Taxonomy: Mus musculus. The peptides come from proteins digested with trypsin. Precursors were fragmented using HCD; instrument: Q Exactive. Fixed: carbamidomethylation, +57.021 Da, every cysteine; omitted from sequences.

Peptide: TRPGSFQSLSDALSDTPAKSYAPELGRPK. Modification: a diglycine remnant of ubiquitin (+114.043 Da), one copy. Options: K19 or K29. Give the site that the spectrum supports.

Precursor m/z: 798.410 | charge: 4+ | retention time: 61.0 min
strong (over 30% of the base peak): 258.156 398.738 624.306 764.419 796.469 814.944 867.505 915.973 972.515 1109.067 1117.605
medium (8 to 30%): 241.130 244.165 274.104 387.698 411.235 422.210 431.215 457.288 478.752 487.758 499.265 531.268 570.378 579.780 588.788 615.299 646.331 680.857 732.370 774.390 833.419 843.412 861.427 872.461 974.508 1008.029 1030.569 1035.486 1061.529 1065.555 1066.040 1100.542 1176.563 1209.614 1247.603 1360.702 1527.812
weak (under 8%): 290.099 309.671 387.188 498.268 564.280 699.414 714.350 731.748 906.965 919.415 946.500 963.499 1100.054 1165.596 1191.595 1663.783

ion(s): y7++ at 398.738, y7+ at 796.469 and y10+ at 1117.605 | fits: K19 | does not fit: K29. The site is K19, and the peptide is written TRPGSFQSLSDALSDTPAK[GG]SYAPELGRPK.

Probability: 0.99
Marked peaks: 244.17 y2+; 457.29 y4+; 570.38 y5+; 699.41 y6+; 796.47 y7+; 398.74 y7++; 867.51 y8+; 1030.57 y9+; 1117.61 y10+; 1527.81 y13+; 764.42 y13++; 814.94 y14++; 872.46 y15++; 915.97 y16++; 972.52 y17++; 1008.03 y18++; 1065.56 y19++; 1109.07 y20++; 1165.60 y21++; 258.16 b2+; 499.27 b5+; 646.33 b6+; 774.39 b7+; 387.70 b7++; 861.43 b8+; 431.22 b8++; 974.51 b9+; 487.76 b9++; 1061.53 b10+; 531.27 b10++; 1176.56 b11+; 588.79 b11++; 1247.60 b12+; 624.31 b12++; 1360.70 b13+; 680.86 b13++; 1663.78 b16+; 906.97 y16-H2O++; 963.50 y17-H2O++; 1100.05 y20-H2O++; 1100.54 y20-NH3++; 241.13 b2-NH3+; 843.41 b8-H2O+; 422.21 b8-H2O++; 478.75 b9-H2O++; 579.78 b11-H2O++; 615.30 b12-H2O++; 274.10 int SDA; 387.19 int LSDA; 411.24 int PAK[GG]; 498.27 int PAK[GG]S; 564.28 int AK[GG]SY; 732.37 int PAK[GG]SYA